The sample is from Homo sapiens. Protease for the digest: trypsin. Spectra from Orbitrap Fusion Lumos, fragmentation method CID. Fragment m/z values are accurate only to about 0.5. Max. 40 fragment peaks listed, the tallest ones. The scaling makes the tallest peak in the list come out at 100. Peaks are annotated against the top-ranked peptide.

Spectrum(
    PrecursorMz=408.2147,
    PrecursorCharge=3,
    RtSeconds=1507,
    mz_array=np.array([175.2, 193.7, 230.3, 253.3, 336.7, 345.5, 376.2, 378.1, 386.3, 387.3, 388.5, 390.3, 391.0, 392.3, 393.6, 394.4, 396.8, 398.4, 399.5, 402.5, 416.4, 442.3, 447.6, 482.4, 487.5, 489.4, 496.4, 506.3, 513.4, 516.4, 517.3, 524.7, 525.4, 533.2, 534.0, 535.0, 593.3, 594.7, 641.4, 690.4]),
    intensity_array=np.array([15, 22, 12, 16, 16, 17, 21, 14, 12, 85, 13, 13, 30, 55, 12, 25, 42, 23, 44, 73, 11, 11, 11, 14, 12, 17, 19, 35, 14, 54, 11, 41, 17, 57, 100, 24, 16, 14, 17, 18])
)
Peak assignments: 175.2: y1; 193.7: b1++; 386.3: b1; 392.3: y3; 402.5: precursor-H2O+++; 416.4: b5++; 487.5: b6-H2O++; 496.4: b6++; 506.3: y4; 524.7: b7++; 593.3: y5; 690.4: y6
Top hit: [+229.1629]-RFPSNC[+57.0215]GR
ID confidence: 99%
Error: -1.4 ppm; Cleavages seen: 7 of 7; Protein's organism: Homo sapiens; Precursor neutral mass: 1221.622 Da; Stretches of unproven order: none